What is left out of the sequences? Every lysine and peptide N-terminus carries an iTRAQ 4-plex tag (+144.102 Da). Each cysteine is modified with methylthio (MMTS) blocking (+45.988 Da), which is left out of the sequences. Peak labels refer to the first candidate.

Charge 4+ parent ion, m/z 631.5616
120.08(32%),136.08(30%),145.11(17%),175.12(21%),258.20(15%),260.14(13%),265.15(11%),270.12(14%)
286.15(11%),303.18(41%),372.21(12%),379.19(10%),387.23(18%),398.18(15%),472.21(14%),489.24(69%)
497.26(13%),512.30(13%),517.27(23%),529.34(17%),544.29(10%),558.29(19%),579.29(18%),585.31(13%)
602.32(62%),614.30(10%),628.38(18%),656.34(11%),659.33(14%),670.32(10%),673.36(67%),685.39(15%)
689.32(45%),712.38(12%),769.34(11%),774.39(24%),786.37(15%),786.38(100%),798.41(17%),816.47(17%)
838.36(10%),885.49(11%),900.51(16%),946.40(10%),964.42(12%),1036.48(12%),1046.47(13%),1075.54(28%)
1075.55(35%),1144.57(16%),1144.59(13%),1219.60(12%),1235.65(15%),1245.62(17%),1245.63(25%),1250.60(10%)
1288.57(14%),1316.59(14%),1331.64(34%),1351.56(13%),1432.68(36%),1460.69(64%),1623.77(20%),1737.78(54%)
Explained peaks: 136.08 = immonium Y | 145.11 = tag ion | 175.12 = y1 | 258.20 = b1 | 286.15 = y2-NH3 | 387.23 = b2 | 472.21 = y4-NH3 | 489.24 = y4 | 558.29 = b4 | 585.31 = y5-NH3 | 602.32 = y5 | 656.34 = y6-NH3 | 673.36 = y6 | 900.51 = y8 | 1331.64 = b11 | 1432.68 = a12 | 1460.69 = b12 | 1737.78 = b14
Plausible peptides:
1. LEGNTDDRGTQEYNLALGEQR	almost certain, 99%
Modifications: only the fixed ones; Monoisotopic mass: 2522.2119 Da; Share of listed intensity explained: 40%; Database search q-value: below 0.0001; Source protein: Peptidoglycan-associated lipoprotein (pal, A0A2W1KF99); Protein's organism: Acidithiobacillus ferrooxidans; Neutral mass: 2522.217 Da; Residues the ladder does not order: G3-N4, T5-Q11, G18-Q20

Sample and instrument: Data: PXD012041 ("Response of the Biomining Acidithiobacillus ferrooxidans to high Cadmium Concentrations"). The sample was sourced from Acidithiobacillus ferrooxidans ATCC 53993. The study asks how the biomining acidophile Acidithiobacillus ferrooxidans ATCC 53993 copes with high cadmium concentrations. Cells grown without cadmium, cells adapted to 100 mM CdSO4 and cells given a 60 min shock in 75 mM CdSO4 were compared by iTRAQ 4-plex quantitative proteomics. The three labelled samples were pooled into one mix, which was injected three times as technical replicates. Sample conditions: strain: ATCC 53993; material: cells; itraq mix: control (114), adapted to 100 mM CdSO4 (115), 60 min shock in 75 mM CdSO4 (116). For digestion, trypsin was used. Data were collected on TripleTOF 5600.